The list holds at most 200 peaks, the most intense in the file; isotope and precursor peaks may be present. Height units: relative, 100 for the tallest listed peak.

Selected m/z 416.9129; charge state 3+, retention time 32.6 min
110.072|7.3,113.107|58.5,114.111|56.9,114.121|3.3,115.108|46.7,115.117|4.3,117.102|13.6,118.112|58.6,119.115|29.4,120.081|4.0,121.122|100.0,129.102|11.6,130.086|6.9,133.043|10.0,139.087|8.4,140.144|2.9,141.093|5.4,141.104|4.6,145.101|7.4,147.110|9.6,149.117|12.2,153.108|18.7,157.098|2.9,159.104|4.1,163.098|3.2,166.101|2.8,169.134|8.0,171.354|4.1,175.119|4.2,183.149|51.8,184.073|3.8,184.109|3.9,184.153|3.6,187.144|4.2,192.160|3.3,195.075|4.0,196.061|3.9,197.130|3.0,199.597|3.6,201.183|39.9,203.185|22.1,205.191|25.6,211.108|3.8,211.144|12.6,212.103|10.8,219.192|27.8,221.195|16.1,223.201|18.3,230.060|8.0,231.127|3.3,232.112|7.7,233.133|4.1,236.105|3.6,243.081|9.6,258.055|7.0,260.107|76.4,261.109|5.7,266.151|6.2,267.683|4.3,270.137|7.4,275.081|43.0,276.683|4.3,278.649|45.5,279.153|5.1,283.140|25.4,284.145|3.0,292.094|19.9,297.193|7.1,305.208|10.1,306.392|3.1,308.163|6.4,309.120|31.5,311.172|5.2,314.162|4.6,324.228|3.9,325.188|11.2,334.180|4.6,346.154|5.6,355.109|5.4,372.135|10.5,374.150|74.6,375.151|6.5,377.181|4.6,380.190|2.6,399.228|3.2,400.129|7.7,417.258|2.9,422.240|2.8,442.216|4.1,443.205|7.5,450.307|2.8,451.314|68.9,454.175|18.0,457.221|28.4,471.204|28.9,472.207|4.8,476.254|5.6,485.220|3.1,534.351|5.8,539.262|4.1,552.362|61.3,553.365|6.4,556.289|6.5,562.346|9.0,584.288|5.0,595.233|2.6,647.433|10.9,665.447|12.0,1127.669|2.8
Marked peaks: [(451.31, "y1+"), (552.36, "y2+"), (276.68, "y2++"), (665.45, "y3+"), (260.11, "b2+"), (374.15, "b3+"), (471.20, "b4+"), (584.29, "b5+"), (534.35, "y2-H2O+"), (267.68, "y2-H2O++"), (647.43, "y3-H2O+"), (324.23, "y3-H2O++"), (454.18, "b4-NH3+"), (232.11, "a2+"), (346.15, "a3+"), (443.21, "a4+"), (556.29, "a5+"), (325.19, "int. NPI"), (372.14, "int. C[Carbamidomethyl]NP"), (485.22, "int. C[Carbamidomethyl]NPI"), (133.04, "C(cam) immonium"), (113.11, "tag reporter"), (114.11, "tag reporter"), (114.12, "tag reporter"), (115.11, "tag reporter"), (115.12, "tag reporter"), (117.10, "tag reporter"), (118.11, "tag reporter"), (119.12, "tag reporter"), (121.12, "tag reporter"), (261.11, "b2+ isotope"), (375.15, "b3+ isotope"), (472.21, "b4+ isotope"), (553.37, "y2+ isotope")]
Match: VC[Carbamidomethyl]NPIITK[iTRAQ8plex] [0.99]
Elemental formula: C48[13C]7H97N14[15N]O15S | Calculated mass: 1247.7214 Da | Matched intensity: 53% | Bonds covered: 6 of 7 | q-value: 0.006 | Precursor neutral mass: 1247.717 Da | Order not shown by the fragments: V1-C2

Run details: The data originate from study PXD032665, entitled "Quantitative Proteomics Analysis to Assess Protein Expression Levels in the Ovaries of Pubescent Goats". The sample was sourced from Capra hircus. Enzyme used for proteolysis: trypsin. What were the spectra measured on? Q Exactive HF.